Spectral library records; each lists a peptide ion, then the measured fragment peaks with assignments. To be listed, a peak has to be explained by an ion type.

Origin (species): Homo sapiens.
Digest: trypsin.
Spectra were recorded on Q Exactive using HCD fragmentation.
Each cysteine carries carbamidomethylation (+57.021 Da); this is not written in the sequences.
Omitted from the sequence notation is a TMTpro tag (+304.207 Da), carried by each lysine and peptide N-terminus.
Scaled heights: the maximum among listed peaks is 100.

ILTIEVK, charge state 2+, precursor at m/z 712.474
```text
peak 102.055 3 <imm E>
peak 187.144 3 <internal-LT-CO>
peak 197.129 5 <internal-LT-H2O>
peak 215.139 5 <internal-LT>
peak 243.134 4 <internal-IE>
peak 305.215 53 <cleaved tag>
peak 344.182 4 <internal-TIE>
peak 390.304 53 <a1>
peak 418.299 100 <b1>
peak 451.321 59 <y1>
peak 457.266 4 <internal-LTIE>
peak 503.389 4 <a2>
peak 531.383 51 <b2>
peak 550.389 32 <y2>
peak 604.436 4 <a3>
peak 614.421 14 <b3-H2O>
peak 632.431 45 <b3>
peak 661.421 6 <y3-H2O>
peak 679.432 32 <y3>
peak 717.520 6 <a4>
peak 727.504 12 <b4-H2O>
peak 745.515 19 <b4>
peak 792.517 15 <y4>
peak 874.558 40 <b5>
peak 893.564 16 <y5>
peak 973.627 14 <b6>
peak 1006.648 18 <y6>
```
How sure: 99%

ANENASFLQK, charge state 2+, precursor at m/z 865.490
```text
peak 101.071 6 <imm Q>
peak 120.081 15 <imm F>
peak 186.087 9 <internal-NA>
peak 235.107 5 <internal-SF>
peak 244.093 9 <internal-NE>
peak 305.214 67 <cleaved tag>
peak 348.257 34 <a1>
peak 358.136 7 <internal-NEN>
peak 376.251 74 <b1>
peak 429.174 7 <internal-NENA>
peak 451.320 100 <y1>
peak 462.300 9 <a2>
peak 490.295 44 <b2>
peak 561.367 8 <y2-H2O>
peak 562.352 28 <y2-NH3>
peak 579.378 68 <y2>
peak 591.342 22 <a3>
peak 619.337 43 <b3>
peak 692.463 56 <y3>
peak 705.385 15 <a4>
peak 733.379 71 <b4>
peak 776.423 23 <a5>
peak 804.417 61 <b5>
peak 839.532 34 <y4>
peak 856.483 5 <p-H2O^2>
peak 863.454 14 <a6>
peak 873.439 28 <b6-H2O>
peak 891.449 62 <b6>
peak 926.562 31 <y5>
peak 997.598 19 <y6>
peak 1010.522 30 <a7>
peak 1020.508 37 <b7-H2O>
peak 1038.518 42 <b7>
peak 1111.644 15 <y7>
peak 1123.604 6 <a8>
peak 1134.579 8 <b8-NH3>
peak 1151.602 48 <b8>
peak 1240.686 6 <y8>
peak 1262.634 6 <b9-NH3>
peak 1279.659 22 <b9>
peak 1354.731 12 <y9>
```
How sure: 99%

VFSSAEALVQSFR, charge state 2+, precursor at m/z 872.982
```text
peak 101.071 13 <imm Q>
peak 102.055 11 <imm E>
peak 112.087 10 <imm R-NH3>
peak 120.081 41 <imm F>
peak 158.092 19 <y1-NH3>
peak 175.119 66 <y1>
peak 185.128 8 <internal-AL>
peak 201.087 14 <internal-AE>
peak 207.113 11 <internal-FS-CO>
peak 228.134 8 <internal-VQ>
peak 235.108 10 <internal-FS>
peak 272.124 9 <internal-AEA>
peak 305.160 15 <y2-NH3>
peak 305.214 58 <cleaved tag>
peak 322.187 15 <y2>
peak 376.288 74 <a1>
peak 392.192 11 <y3-NH3>
peak 404.282 100 <b1>
peak 409.219 16 <y3>
peak 520.250 10 <y4-NH3>
peak 537.278 18 <y4>
peak 551.350 23 <b2>
peak 636.346 18 <y5>
peak 638.383 16 <b3>
peak 707.405 11 <b4-H2O>
peak 725.416 16 <b4>
peak 749.430 12 <y6>
peak 796.451 16 <b5>
peak 820.467 72 <y7>
peak 925.494 34 <b6>
peak 949.507 12 <y8>
peak 996.532 46 <b7>
peak 1020.546 19 <y9>
peak 1107.579 25 <y10>
peak 1109.615 24 <b8>
peak 1194.611 39 <y11>
peak 1341.679 79 <y12>
```
How sure: 99%

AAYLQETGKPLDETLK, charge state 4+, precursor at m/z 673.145
```text
peak 101.071 15 <imm Q>
peak 102.055 5 <imm E>
peak 136.076 27 <imm Y>
peak 183.149 16 <internal-PL-CO>
peak 211.144 6 <internal-PL>
peak 242.150 6 <internal-LQ>
peak 245.077 3 <internal-DE>
peak 258.108 5 <internal-QE>
peak 305.214 34 <cleaved tag>
peak 326.171 13 <internal-PLD>
peak 348.256 4 <a1>
peak 376.251 22 <b1>
peak 419.294 4 <a2>
peak 447.288 50 <b2>
peak 451.320 58 <y1>
peak 455.214 4 <internal-PLDE>
peak 490.331 11 <internal-GK>
peak 564.404 20 <y2>
peak 582.357 15 <a3>
peak 591.378 13 <internal-TGK>
peak 610.352 100 <b3>
peak 665.452 12 <y3>
peak 695.442 4 <a4>
peak 720.420 7 <internal-ETGK>
peak 723.436 34 <b4>
peak 776.485 4 <y8^2>
peak 785.958 9 <b9^2>
peak 794.495 7 <y4>
peak 804.994 4 <y9^2>
peak 851.494 11 <b5>
peak 855.518 4 <y10^2>
peak 909.522 8 <y5>
peak 980.541 3 <b6>
peak 1119.658 12 <y7>
```
How sure: 99%

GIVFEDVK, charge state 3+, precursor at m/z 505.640
```text
peak 102.055 13 <imm E>
peak 120.081 100 <imm F>
peak 217.082 1 <internal-ED-CO>
peak 219.149 3 <internal-VF-CO>
peak 227.066 5 <internal-ED-H2O>
peak 245.077 3 <internal-ED>
peak 247.144 1 <internal-VF>
peak 249.123 9 <internal-FE-CO>
peak 277.118 10 <internal-FE>
peak 305.214 7 <cleaved tag>
peak 334.240 1 <a1>
peak 362.236 28 <b1>
peak 374.134 1 <internal-FED-H2O>
peak 392.145 6 <internal-FED>
peak 447.325 20 <a2>
peak 451.320 68 <y1>
peak 475.320 66 <b2>
peak 546.393 8 <a3>
peak 550.388 16 <y2>
peak 574.388 65 <b3>
peak 665.415 13 <y3>
peak 693.461 4 <a4>
peak 721.456 12 <b4>
peak 776.446 3 <y4-H2O>
peak 794.458 3 <y4>
peak 850.501 2 <b5>
peak 965.526 8 <b6>
```
How sure: 99%